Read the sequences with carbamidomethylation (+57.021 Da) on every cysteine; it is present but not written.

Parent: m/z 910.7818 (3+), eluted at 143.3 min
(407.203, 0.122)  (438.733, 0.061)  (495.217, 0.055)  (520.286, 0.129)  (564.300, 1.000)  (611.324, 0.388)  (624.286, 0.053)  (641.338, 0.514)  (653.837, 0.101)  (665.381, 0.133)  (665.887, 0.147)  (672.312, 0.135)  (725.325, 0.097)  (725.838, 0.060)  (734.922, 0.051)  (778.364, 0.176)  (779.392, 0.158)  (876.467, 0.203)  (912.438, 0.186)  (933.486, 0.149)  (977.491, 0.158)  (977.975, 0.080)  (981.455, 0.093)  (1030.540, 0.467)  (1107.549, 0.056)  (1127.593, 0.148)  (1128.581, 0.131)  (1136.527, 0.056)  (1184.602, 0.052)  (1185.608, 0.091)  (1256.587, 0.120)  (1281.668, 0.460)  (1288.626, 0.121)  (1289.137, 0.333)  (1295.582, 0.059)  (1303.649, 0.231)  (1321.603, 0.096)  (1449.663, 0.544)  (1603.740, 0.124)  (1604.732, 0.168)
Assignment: GPPQGGFHPPYWQPGPPGPPAPPQNR
Reliability: good, 90%
Other contenders: none
Calculated mass: 2729.3251 Da | Error: -0.6 ppm | Share of listed intensity explained: 69% | Backbone bonds with an ion: 10 of 25 | Source protein: Arginine/serine-rich protein PNISR (PNISR, Q8TF01) | Location: 173-198 | Species: Homo sapiens | Order not shown by the fragments: G1-P2, P3-H8, P9-W12, P19-A21, P22-R26
What each peak is:
564.30	y11++
1449.66	b13+
641.34	y13++
1030.54	y10+
1281.67	y13+
611.32	y5+
1289.14	y24++ iso1
876.47	y8+
778.36	b8+
1604.73	b15+ iso1
933.49	y9+
1127.59	y11+
672.31	int(PPYWQ)
1603.74	b15+
1288.63	y24++
1321.60	b12+
438.73	y8++
624.29	int(PQGGFH)
1184.60	y12+

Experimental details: The sample comes from Homo sapiens. Conditions of this sample: strain: K562; treatment: none (nuclear proteome); extract: nuclear extract, FASP digest; method: label-free, UPS2 spike-in. Fragmentation was done with HCD.